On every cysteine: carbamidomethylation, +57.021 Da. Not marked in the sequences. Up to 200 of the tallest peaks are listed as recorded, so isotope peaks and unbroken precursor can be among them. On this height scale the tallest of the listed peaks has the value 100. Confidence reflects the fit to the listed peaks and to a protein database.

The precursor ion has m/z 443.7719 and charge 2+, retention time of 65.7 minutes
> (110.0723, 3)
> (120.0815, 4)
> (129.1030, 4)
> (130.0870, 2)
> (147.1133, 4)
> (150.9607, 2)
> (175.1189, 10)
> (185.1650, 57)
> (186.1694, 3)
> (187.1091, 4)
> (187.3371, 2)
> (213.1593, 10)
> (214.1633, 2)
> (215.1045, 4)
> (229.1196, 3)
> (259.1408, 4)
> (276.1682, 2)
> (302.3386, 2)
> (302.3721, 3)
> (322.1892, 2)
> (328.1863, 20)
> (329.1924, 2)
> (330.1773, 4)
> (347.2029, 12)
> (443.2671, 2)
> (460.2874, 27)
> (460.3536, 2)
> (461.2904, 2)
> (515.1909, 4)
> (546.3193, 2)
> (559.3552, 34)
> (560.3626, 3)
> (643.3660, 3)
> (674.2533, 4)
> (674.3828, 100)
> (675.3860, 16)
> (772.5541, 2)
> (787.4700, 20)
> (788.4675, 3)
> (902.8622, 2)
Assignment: VLDVLATR
Estimated probability: 99%
Calculated monoisotopic mass: 885.5284 Da
Precursor error: +1.0 ppm
Explained intensity: 87%
Backbone bonds with an ion: 7 of 7
Measured neutral mass: 885.529 Da
Matched peaks:
  175.1189 y1
  185.1650 a2
  186.1694 a2 isotope
  187.1091 int(DV-CO)
  213.1593 b2
  214.1633 b2 isotope
  215.1045 int(DV)
  229.1196 int(LD)
  259.1408 y2-NH3
  276.1682 y2
  328.1863 b3
  329.1924 y3-H2O
  330.1773 y3-NH3
  347.2029 y3
  460.2874 y4
  461.2904 y4 isotope
  559.3552 y5
  560.3626 y5 isotope
  674.3828 y6
  675.3860 y6 isotope
  787.4700 y7
  788.4675 y7 isotope

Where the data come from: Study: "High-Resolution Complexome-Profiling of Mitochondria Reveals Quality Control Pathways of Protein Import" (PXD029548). organism=Saccharomyces cerevisiae. Cleaved with trypsin. The experiment used Orbitrap Exploris 480 as its mass spectrometer.